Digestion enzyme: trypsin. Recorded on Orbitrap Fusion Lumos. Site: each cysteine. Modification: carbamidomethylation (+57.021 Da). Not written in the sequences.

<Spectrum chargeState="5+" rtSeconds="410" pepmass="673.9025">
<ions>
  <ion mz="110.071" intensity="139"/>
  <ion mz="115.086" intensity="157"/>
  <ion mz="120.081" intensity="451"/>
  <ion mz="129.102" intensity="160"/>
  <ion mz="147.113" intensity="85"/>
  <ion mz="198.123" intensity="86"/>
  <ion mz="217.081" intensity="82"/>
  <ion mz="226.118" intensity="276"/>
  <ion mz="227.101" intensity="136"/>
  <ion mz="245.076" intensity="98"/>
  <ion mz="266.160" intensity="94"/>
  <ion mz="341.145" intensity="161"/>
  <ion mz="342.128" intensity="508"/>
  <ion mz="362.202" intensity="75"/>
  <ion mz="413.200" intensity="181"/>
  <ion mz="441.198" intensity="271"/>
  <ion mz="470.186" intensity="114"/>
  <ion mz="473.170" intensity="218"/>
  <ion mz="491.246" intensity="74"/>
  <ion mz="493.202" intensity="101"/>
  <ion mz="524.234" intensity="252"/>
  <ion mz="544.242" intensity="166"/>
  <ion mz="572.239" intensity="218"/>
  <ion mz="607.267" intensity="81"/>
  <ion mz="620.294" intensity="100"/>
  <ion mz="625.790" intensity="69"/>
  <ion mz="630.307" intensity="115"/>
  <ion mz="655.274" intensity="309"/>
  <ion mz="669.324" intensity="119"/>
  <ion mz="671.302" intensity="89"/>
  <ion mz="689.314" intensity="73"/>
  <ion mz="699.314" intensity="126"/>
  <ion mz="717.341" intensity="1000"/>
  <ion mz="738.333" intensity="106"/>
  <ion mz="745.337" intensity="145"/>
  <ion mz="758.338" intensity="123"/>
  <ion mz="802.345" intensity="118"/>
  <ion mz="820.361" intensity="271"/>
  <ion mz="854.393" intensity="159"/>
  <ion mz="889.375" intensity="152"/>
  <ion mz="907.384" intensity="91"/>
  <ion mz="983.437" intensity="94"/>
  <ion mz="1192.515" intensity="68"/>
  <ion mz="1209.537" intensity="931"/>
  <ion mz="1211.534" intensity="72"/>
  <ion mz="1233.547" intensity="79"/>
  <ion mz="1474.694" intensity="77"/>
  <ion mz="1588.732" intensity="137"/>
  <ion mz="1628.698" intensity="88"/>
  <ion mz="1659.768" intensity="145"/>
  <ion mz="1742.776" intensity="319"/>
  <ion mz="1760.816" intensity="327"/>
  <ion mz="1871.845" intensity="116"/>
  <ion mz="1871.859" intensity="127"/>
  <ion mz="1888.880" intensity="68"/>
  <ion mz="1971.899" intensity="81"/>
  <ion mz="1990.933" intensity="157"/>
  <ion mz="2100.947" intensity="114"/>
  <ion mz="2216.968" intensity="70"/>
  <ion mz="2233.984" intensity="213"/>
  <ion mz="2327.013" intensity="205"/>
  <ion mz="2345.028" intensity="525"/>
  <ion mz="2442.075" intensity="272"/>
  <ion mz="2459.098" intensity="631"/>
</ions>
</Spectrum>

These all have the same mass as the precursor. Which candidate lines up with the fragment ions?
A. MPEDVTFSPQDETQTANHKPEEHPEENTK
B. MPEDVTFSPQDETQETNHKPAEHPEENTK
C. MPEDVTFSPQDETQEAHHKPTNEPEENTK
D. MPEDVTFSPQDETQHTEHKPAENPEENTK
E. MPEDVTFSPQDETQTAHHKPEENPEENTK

Candidate A. b and y ions matched to peaks: 21 for A, 17 for B, 15 for C, 15 for D and 17 for E.

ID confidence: high
Fragment matches: imm H = 110.071, imm F = 120.081, y1-H2O = 129.102, y1 = 147.113, int(PQ-CO) = 198.123, int(ED-CO) = 217.081, int(PQ) = 226.118, int(PE) = 227.101, int(ED) = 245.076, int(HK) = 266.160, int(PQD) = 341.145, int(PED) = 342.128, y3 = 362.202, int(PEDV) = 441.198, int(PQDE) = 470.186, b4 = 473.170, y4 = 491.246, int(PEEH) = 493.202, a5 = 544.242, b5 = 572.239, y5 = 620.294, b6-H2O = 655.274, y11++ = 669.324, int(PEDVTF) = 689.314, y6 = 717.341, y19+++ = 745.337, b7-H2O = 802.345, b7 = 820.361, y7 = 854.393, b8-H2O = 889.375, b8 = 907.384, y8 = 983.437, y10-NH3 = 1192.515, y10 = 1209.537, y12 = 1474.694, y13 = 1588.732, y14 = 1659.768, y15 = 1760.816, y16-NH3 = 1871.845, y16 = 1888.880, y17-H2O = 1971.899, y18-H2O = 2100.947, y19-NH3 = 2216.968, y19 = 2233.984, y20-NH3 = 2345.028, y21-NH3 = 2442.075, y21 = 2459.098